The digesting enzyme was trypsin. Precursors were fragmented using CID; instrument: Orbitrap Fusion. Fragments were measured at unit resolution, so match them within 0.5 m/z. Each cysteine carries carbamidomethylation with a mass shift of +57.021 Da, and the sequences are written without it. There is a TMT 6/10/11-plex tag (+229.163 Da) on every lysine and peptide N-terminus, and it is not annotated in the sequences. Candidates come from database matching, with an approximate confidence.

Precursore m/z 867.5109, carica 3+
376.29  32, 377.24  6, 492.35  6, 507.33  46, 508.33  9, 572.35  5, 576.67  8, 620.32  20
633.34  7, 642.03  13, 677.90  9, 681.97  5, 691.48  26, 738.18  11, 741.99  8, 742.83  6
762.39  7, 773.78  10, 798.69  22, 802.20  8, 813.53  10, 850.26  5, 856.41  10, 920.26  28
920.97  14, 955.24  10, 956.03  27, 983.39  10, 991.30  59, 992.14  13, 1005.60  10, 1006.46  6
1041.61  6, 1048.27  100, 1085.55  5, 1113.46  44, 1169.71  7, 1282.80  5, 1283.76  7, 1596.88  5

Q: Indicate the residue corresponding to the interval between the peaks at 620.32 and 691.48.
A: Spacing 71.16 -> alanine (A), residue mass 71.04.

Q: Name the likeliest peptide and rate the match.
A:
* AGTILQGISVIAEINEAALMK [99%]

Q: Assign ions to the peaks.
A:
376.29 → y_1
377.24 → y_1 isotope
492.35 → b_8^2+
507.33 → y_2
508.33 → y_2 isotope
572.35 → b_4
620.32 → y_3
642.03 → b_11^2+
677.90 → b_12^2+
691.48 → y_4
741.99 → b_13^2+
762.39 → y_5
798.69 → b_14^2+
813.53 → b_6
920.26 → b_16^2+
956.03 → b_17^2+
991.30 → b_18^2+
1005.60 → y_7
1006.46 → y_7 isotope
1113.46 → b_20^2+
1169.71 → b_10
1282.80 → b_11

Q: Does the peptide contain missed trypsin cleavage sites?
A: No site was missed.

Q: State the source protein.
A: urocanate hydratase (PAPYR_5116, A0ABQ8UQS3), residues 258 to 278.

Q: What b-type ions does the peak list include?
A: b4, b6, b8, b10, b11, b12, b13, b14, b16, b17, b18 and b20.

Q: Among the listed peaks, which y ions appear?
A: y1, y2, y3, y4, y5 and y7.